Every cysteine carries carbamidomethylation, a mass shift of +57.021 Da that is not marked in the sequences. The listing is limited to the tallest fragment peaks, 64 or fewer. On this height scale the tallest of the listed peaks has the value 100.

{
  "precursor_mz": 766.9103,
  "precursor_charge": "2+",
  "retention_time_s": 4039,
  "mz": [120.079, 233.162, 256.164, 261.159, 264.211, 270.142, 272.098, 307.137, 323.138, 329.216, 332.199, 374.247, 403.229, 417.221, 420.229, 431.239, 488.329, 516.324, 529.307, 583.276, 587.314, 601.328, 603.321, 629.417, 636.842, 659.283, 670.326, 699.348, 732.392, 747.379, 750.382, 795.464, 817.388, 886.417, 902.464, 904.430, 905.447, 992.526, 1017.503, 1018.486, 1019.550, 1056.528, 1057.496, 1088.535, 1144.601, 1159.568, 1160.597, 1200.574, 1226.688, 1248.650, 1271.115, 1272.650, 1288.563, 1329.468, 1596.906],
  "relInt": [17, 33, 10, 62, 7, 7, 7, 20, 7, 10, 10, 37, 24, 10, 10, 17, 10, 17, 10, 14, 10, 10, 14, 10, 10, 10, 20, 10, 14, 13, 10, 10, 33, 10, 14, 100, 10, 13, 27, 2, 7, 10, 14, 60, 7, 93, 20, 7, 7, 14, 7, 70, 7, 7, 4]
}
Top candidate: IFLAALSFSYICK
Chance of being right: 99%
Lower-ranked matches: none close
Modified residues: only the fixed ones; Formula: C74H113N15O18S; Monoisotopic mass: 1531.8109 Da; Bonds covered: 9 of 12; Order not fixed by the main ion series: I1-F2, S9-Y10, C12-K13
Matched peaks: 120.079: imm F, 233.162: a2, 261.159: b2, 332.199: FLA internal, 374.247: b3, 420.229: y3, 516.324: b5, 636.842: y11 2+, 670.326: y5, 817.388: y6, 886.417: y7-H2O, 904.430: y7, 1017.503: y8, 1088.535: y9, 1159.568: y10, 1226.688: b11, 1272.650: y11

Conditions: The digest was prepared with trypsin.